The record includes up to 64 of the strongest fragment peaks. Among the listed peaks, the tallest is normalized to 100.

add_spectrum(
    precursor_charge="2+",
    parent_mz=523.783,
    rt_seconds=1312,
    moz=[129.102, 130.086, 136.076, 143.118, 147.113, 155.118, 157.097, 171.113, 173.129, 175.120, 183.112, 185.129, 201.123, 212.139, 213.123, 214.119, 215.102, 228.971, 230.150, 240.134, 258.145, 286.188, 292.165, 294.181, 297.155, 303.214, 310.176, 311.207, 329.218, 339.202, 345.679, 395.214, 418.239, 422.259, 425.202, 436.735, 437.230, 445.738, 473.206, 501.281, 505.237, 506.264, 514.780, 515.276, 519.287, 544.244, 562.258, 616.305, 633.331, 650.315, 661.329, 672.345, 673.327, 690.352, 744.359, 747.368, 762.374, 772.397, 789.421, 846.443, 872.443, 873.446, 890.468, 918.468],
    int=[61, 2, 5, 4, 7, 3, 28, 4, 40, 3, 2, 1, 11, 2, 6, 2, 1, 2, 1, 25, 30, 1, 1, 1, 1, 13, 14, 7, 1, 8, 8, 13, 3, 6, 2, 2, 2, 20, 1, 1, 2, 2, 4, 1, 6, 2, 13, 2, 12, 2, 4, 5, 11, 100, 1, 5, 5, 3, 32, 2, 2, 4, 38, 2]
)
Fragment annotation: 147.113 [y1 +K], 303.214 [y2 +R], 418.239 [y3 +D], 519.287 [y4 +T], 633.331 [y5 +N], 690.352 [y6 +G], 345.679 [y6++], 789.421 [y7 +V], 395.214 [y7++], 890.468 [y8 +T], 445.738 [y8++], 157.097 [b2 +GV], 258.145 [b3 +T], 744.359 [b8], 130.086 [y1-NH3], 286.188 [y2-NH3], 501.281 [y4-H2O], 616.305 [y5-NH3], 672.345 [y6-H2O], 673.327 [y6-NH3], 772.397 [y7-NH3], 873.446 [y8-NH3], 436.735 [y8-H2O++], 240.134 [b3-H2O], 339.202 [b4-H2O], 129.102 [a2], 230.150 [a3], 514.780 [precursor-H2O++], 173.129 [VT-CO internal], 183.112 [VT-H2O internal], 201.123 [VT internal]
Peptide: GVTVGNTDRK (prob. 99%)
Mods: none; Molecular formula: C42H75N15O16; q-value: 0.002; Neutral mass: 1045.551 Da; Specificity: one end was not made by the enzyme; Order not shown by the fragments: G1-V2

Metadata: Experimental condition: organism: Metallosphaera javensis; material: whole cells; treatment: none (host monoculture). Proteolysis was carried out with trypsin. Acquisition details: instrument Orbitrap Exploris 480, fragmentation HCD.